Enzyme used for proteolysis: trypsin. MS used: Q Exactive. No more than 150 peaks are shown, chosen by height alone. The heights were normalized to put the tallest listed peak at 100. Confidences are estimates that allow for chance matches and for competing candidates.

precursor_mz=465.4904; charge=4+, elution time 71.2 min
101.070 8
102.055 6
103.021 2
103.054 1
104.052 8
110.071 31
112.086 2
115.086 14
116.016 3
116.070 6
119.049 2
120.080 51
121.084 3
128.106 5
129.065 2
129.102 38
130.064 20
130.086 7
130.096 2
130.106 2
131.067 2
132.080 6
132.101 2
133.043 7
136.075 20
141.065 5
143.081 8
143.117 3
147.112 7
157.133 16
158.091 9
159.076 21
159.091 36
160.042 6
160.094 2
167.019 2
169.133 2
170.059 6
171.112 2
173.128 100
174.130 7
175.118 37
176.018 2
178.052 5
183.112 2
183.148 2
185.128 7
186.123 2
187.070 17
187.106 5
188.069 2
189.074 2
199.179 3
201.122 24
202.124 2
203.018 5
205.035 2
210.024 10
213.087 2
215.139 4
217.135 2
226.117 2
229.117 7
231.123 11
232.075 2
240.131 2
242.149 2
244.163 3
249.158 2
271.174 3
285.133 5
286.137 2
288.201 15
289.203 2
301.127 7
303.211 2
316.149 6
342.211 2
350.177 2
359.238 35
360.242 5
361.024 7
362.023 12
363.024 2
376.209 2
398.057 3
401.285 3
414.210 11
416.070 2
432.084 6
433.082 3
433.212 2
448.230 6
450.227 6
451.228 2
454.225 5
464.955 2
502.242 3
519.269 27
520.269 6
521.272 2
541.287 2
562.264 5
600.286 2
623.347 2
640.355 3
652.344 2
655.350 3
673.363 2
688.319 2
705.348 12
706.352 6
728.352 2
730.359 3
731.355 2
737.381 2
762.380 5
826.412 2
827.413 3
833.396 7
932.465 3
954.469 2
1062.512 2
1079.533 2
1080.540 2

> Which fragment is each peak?
175.12  y1
288.20  y2
359.24  y3
519.27  y4
705.35  y5
833.40  y6
932.47  y7
1079.53  y8
201.12  b2
316.15  b3
158.09  y1-NH3
271.17  y2-NH3
342.21  y3-NH3
502.24  y4-NH3
688.32  y5-NH3
1062.51  y8-NH3
600.29  y9-NH3++
183.11  b2-H2O
762.38  b8-H2O
173.13  a2
115.09  internal AA-CO
129.07  internal AG
143.08  internal AA
157.13  internal AL-CO
159.08  internal DA-CO
185.13  internal AL
186.12  internal GK
187.07  internal DA
229.12  internal LD
232.08  internal C(+57.02)A
285.13  internal HF
414.21  internal VQW
101.07  immonium Q
110.07  immonium H
112.09  immonium R-NH3
120.08  immonium F
133.04  immonium C(cam)
159.09  immonium W
121.08  immonium F isotope
160.09  immonium W isotope
174.13  a2 isotope
202.12  b2 isotope
286.14  internal HF isotope
289.20  y2 isotope
360.24  y3 isotope
520.27  y4 isotope
521.27  y4 2nd isotope
706.35  y5 isotope
1080.54  y8 isotope

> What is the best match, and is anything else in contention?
{"SLDAAGKHFVQWC(+57.02)ALR": "confident"}

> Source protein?
Deoxynucleoside triphosphate triphosphohydrolase SAMHD1 (Samhd1, Q60710), residues 603 to 618.